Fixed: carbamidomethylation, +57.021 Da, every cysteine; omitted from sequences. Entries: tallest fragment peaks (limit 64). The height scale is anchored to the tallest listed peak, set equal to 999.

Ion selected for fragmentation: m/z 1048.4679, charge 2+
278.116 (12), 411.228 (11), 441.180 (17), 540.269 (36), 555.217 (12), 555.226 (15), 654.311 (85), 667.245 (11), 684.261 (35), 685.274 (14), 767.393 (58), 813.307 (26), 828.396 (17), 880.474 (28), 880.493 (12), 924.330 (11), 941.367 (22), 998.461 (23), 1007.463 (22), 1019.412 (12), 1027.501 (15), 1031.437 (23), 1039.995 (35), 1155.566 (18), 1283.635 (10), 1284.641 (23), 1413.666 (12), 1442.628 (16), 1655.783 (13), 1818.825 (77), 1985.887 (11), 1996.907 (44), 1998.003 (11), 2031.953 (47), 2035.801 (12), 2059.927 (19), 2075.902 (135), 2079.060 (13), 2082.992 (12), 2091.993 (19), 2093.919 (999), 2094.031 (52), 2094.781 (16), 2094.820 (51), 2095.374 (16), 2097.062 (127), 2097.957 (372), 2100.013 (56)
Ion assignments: 411.23 -> y3, 540.27 -> y4, 654.31 -> y5, 767.39 -> y6, 880.47 -> y7, 1027.50 -> y8, 1155.57 -> y9, 1283.64 -> y10, 1655.78 -> y13, 828.40 -> y13++, 1818.83 -> y14, 278.12 -> b2, 441.18 -> b3, 555.22 -> b4, 684.26 -> b5, 813.31 -> b6, 941.37 -> b7, 1442.63 -> b11, 667.25 -> b5-NH3, 924.33 -> b7-NH3
Ranking:
1. YNYNEEQQM[Oxidation]LLNETYK	secure, 99%
PTMs: oxidation on M9; Molecular formula: C91H134N22O33S; Monoisotopic mass: 2094.9204 Da; Precursor error: +0.4 ppm; Explained intensity: 19%; Cleavages seen: 12 of 15; Neutral mass: 2094.921 Da; Residues whose order the peaks leave open: Y1-N2, T14-K16

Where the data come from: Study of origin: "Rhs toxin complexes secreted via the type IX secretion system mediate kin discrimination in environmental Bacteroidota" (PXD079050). Material from Chryseobacterium nematophagum was analysed. Recorded for this sample: material: culture supernatant (secreted proteins); time: overnight culture; extract: TCA precipitation. Cleaved with trypsin. The mass spectrometer used for acquisition was timsTOF HT.